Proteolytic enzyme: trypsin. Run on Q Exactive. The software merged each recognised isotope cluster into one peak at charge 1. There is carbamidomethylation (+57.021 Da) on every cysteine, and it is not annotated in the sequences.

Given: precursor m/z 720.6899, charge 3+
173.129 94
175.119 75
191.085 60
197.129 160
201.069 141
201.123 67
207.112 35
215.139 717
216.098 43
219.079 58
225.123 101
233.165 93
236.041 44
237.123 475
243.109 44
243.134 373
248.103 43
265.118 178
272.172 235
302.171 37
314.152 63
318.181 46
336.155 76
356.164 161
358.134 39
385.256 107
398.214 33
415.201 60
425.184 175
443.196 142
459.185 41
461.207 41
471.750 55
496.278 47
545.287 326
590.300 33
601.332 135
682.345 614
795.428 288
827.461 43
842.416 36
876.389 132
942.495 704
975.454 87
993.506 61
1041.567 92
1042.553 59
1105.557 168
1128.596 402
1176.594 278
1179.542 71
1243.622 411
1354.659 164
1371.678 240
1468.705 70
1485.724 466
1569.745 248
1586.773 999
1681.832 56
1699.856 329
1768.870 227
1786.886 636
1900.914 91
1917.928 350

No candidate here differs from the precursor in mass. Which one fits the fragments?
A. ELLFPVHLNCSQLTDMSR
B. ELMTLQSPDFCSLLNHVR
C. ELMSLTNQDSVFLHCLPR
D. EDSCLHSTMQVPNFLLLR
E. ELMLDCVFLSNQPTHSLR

The answer is C.

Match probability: 99%
Interpreted peaks: 173.129 -> SL-CO internal, 175.119 -> y(1), 191.085 -> MS-CO internal, 201.069 -> MS-H2O internal, 201.123 -> SL internal, 215.139 -> a(2), 216.098 -> TN internal, 219.079 -> MS internal, 225.123 -> b(2)-H2O, 243.109 -> NQ internal, 243.134 -> b(2), 272.172 -> y(2), 302.171 -> SLT internal, 356.164 -> b(3)-H2O, 358.134 -> NQD internal, 385.256 -> y(3), 398.214 -> y(6)++, 443.196 -> b(4)-H2O, 459.185 -> TNQD internal, 461.207 -> b(4), 471.750 -> y(7)++, 545.287 -> y(4), 682.345 -> y(5), 795.428 -> y(6), 942.495 -> y(7), 1041.567 -> y(8), 1128.596 -> y(9), 1243.622 -> y(10), 1354.659 -> y(11)-NH3, 1371.678 -> y(11), 1468.705 -> y(12)-NH3, 1485.724 -> y(12), 1569.745 -> y(13)-NH3, 1586.773 -> y(13), 1681.832 -> y(14)-H2O, 1699.856 -> y(14), 1768.870 -> y(15)-H2O, 1786.886 -> y(15), 1900.914 -> y(16)-NH3, 1917.928 -> y(16)